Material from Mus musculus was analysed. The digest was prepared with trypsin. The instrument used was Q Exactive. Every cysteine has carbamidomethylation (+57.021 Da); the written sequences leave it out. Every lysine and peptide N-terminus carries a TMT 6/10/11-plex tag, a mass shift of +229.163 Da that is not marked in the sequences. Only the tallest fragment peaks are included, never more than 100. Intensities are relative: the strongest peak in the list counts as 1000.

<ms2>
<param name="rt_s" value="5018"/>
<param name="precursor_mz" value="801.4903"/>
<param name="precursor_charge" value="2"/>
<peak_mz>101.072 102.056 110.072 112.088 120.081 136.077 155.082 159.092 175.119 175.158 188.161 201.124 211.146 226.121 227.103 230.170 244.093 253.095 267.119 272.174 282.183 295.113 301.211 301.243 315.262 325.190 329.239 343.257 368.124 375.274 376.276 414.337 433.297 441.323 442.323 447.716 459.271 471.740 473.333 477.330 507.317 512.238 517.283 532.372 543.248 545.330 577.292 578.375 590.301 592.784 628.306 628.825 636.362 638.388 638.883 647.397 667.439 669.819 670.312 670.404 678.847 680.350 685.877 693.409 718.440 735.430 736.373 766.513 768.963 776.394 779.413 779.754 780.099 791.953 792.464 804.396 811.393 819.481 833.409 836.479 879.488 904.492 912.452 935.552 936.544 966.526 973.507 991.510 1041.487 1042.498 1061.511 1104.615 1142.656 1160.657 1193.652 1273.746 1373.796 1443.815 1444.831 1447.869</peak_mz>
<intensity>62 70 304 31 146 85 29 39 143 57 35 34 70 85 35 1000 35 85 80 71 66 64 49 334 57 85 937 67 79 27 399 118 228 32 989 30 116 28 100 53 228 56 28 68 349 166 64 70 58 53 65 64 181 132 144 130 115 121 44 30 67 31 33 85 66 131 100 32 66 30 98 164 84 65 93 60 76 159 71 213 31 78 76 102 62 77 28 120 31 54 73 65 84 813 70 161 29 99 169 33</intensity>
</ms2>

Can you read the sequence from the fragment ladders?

In neutral form, the 2+ precursor at m/z 801.4903 has a mass of 1600.966 Da.

From the C-terminus, the y series, with water plus one proton (19.018) as its origin:
y1 376.276: +357.258 = K(+229.16)
y2 507.317: +131.041 = M
y3 636.362: +129.045 = E
y4 735.430: +99.068 = V
y5 836.479: +101.049 = T
y6 935.552: +99.073 = V
y8 1160.657: +225.105 = maybe P + Q; order not shown
y9 1273.746: +113.089 = L/I
Final y -> MH+: 328.23 = V with the terminal +229.16

b ladder from the N-terminus, baseline proton = 1.007:
b1 329.239: +328.232 = V with the terminal +229.16
b2 442.323: +113.084 = L/I
b4 667.439: +225.116 = maybe P + Q; order not shown
b5 766.513: +99.074 = V

Partial sequence: VL<225.116>VTVEMK. Leu and Ile weigh the same, so both are written L.

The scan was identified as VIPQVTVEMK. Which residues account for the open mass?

225.116: PQ, 225.111 by calculation
The whole peptide comes to 1600.963 Da, against 1600.966 measured.

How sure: confident, 99%
Fragment annotation:
- intact tag, 230.17
- b2, 442.32
- b1, 329.24
- y8, 1160.66
- y1, 376.28
- a1, 301.24
- y2, 507.32
- y5, 836.48
- y3, 636.36
- y9, 1273.75
- y4, 735.43
- y6-H2O++, 459.27
- b4, 667.44
- y6, 935.55
- internal PQV, 325.19
- y8-H2O, 1142.66
- imm E, 102.06
- imm Q, 101.07
- b5, 766.51